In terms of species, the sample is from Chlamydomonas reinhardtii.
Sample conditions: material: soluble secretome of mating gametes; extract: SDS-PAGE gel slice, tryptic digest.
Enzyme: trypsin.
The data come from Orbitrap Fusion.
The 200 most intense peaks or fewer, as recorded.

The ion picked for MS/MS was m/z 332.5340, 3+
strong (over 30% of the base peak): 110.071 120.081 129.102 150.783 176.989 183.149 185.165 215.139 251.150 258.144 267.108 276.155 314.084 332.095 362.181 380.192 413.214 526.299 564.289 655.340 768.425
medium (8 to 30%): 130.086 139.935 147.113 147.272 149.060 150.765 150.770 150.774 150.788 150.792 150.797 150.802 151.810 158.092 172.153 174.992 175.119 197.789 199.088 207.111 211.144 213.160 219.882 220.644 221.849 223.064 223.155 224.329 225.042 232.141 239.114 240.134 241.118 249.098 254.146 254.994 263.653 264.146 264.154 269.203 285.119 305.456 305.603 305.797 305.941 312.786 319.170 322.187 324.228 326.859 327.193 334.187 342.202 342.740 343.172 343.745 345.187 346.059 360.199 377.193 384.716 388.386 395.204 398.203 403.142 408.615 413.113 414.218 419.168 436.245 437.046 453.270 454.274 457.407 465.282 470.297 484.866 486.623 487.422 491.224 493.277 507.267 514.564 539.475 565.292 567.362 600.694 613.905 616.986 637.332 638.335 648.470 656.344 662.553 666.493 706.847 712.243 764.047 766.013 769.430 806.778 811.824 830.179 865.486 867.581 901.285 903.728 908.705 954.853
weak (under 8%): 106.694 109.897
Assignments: {"147.113": "y1", "276.155": "y2", "413.214": "y3", "207.111": "y3^2", "526.299": "y4", "263.653": "y4^2", "655.340": "y5", "768.425": "y6", "384.716": "y6^2", "470.297": "b4", "129.102": "y1-H2O", "130.086": "y1-NH3", "258.144": "y2-H2O", "395.204": "y3-H2O", "637.332": "y5-H2O", "319.170": "y5-H2O^2", "211.144": "b2-NH3", "324.228": "b3-NH3", "453.270": "b4-NH3", "326.859": "parent-NH3^3", "342.202": "internal-VLE", "362.181": "internal-ELH-H2O", "380.192": "internal-ELH", "493.277": "internal-LELH", "110.071": "imm(H)", "264.154": "y4^2+i", "327.193": "parent-NH3^3+i", "414.218": "y3+i", "454.274": "b4-NH3+i", "638.335": "y5-H2O+i", "656.344": "y5+i", "769.430": "y6+i"}
Peptide candidates:
1. KVLELHEK | 99%
Modifications: none; Elemental formula: C45H78N12O13; Calculated monoisotopic mass: 994.5811 Da; Precursor mass error: -1.0 ppm; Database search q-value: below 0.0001; From protein: Phosphoribosylformylglycinamidine cyclo-ligase (CHLRE_07g318750v5, A8I6R4); Species: Chlamydomonas reinhardtii; Precursor neutral mass: 994.580 Da; Order taken from the database: K1-V2